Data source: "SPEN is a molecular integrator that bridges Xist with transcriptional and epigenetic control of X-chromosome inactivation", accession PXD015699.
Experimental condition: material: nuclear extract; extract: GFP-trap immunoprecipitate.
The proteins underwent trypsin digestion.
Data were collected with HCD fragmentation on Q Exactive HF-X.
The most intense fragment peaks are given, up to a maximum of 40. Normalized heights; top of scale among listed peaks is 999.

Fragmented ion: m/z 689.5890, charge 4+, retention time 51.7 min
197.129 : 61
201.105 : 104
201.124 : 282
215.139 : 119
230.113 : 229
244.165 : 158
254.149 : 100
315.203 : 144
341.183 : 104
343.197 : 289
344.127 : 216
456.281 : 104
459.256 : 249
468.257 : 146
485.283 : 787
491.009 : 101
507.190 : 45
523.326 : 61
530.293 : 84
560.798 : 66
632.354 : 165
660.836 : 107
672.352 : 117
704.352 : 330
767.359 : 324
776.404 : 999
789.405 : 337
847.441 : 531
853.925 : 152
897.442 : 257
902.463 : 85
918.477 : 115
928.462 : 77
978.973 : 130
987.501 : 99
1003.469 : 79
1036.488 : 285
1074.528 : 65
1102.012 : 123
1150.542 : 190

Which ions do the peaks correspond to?
197.129 is b2-H2O, 201.124 is LS internal, 215.139 is b2, 230.113 is TGA internal, 244.165 is a3, 254.149 is b3-H2O, 315.203 is a4, 343.197 is b4, 344.127 is PMD internal, 456.281 is b5, 459.256 is y5, 507.190 is PMDY internal, 530.293 is y6, 560.798 is y11^2+, 660.836 is y13^2+, 704.352 is y14^2+, 767.359 is y22^3+, 789.405 is y16^2+, 853.925 is y17^2+, 897.442 is y18^2+, 978.973 is y19^2+, 1036.488 is y20^2+, 1102.012 is y21^2+, 1150.542 is y22^2+

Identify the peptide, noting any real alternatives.
ITGALPMDYSEGLSAEERPAHAPSAGK
Assignment confidence: 99%